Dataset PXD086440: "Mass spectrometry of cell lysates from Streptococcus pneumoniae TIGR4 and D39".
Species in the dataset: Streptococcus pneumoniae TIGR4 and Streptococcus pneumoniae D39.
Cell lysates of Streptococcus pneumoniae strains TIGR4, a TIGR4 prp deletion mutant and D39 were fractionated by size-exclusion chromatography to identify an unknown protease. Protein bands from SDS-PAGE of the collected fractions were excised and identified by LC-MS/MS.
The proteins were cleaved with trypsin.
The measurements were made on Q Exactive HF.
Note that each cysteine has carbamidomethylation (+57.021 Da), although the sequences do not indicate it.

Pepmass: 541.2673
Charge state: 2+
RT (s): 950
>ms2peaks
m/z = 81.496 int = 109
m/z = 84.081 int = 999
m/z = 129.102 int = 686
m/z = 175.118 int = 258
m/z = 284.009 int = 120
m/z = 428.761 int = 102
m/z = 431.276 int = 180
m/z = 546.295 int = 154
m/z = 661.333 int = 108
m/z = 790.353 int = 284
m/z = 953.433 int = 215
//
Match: KYEDDQKR
Reliability: 0.99
Mods: none
Molecular formula: C45H72N14O17
Mass error: +0.1 ppm
Matched intensity: 60%
Organism: Streptococcus pneumoniae
Precursor neutral mass: 1080.520 Da
Annotation:
y1+	175.118
y3+	431.276
y4+	546.295
y5+	661.333
y7+	953.433
K-NH3 immonium	84.081